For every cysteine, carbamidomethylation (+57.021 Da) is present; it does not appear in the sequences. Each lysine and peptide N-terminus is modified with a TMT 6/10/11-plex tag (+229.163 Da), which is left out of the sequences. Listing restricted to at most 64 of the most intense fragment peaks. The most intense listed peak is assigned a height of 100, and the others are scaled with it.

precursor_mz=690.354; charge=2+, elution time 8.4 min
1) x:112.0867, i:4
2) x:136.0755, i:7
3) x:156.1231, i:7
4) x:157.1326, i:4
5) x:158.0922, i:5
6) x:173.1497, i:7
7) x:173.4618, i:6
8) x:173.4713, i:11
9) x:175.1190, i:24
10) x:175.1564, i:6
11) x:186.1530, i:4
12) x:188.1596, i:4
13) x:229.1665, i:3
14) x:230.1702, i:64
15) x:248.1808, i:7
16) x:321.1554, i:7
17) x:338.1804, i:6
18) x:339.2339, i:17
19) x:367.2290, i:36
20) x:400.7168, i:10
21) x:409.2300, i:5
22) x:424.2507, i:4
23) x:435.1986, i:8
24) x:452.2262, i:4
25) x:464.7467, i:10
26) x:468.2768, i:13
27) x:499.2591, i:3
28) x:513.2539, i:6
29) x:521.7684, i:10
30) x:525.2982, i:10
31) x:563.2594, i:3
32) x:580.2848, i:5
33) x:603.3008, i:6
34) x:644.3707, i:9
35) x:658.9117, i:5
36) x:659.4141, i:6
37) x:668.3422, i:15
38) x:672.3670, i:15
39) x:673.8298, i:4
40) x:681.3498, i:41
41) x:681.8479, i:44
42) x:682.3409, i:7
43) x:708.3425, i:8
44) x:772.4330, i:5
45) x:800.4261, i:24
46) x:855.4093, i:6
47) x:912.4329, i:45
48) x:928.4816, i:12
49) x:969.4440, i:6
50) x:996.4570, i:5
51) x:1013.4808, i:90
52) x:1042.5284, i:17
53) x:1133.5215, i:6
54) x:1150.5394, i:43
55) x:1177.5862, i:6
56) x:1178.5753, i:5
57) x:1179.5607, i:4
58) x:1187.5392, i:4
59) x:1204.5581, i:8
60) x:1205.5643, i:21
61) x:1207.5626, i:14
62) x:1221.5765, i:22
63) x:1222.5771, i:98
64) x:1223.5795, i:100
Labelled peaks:
175.12  y1+ +R
338.18  y2+ +Y
452.23  y3+ +N
580.28  y4+ +Q
708.34  y5+ +Q
855.41  y6+ +F
912.43  y7+ +G
1013.48  y8+ +T
367.23  b1+ +H
468.28  b2+ +T
525.30  b3+ +G
672.37  b4+ +F
800.43  b5+ +Q
400.72  b5++
928.48  b6+ +Q
464.75  b6++
1042.53  b7+ +N
521.77  b7++
603.30  b8++ +Y
158.09  y1-NH3+
321.16  y2-NH3+
435.20  y3-NH3+
563.26  y4-NH3+
996.46  y8-NH3+
513.25  b7-NH3++
339.23  a1+
644.37  a4+
772.43  a5+
681.35  parent-H2O++
681.85  parent-NH3++
112.09  imm. R-NH3
136.08  imm. Y
230.17  cleaved tag
First choice: HTGFQQNYR, confident, 99%
Formula: C58[13C]4H91N18[15N]O17; Monoisotopic mass: 1378.6945 Da; Cleavages seen: 8 of 8; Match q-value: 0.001; From protein: Elongation factor Tu (CTHT_0065730, G0SGB5); Residues: 365-373; Organism: Chaetomium thermophilum; Measured neutral mass: 1378.693 Da; Residues the ladder does not order: none

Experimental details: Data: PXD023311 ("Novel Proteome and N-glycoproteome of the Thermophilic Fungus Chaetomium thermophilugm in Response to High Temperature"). Sample source (organism): Thermochaetoides thermophila. The protease used was trypsin. These are HCD spectra acquired on Q Exactive Plus.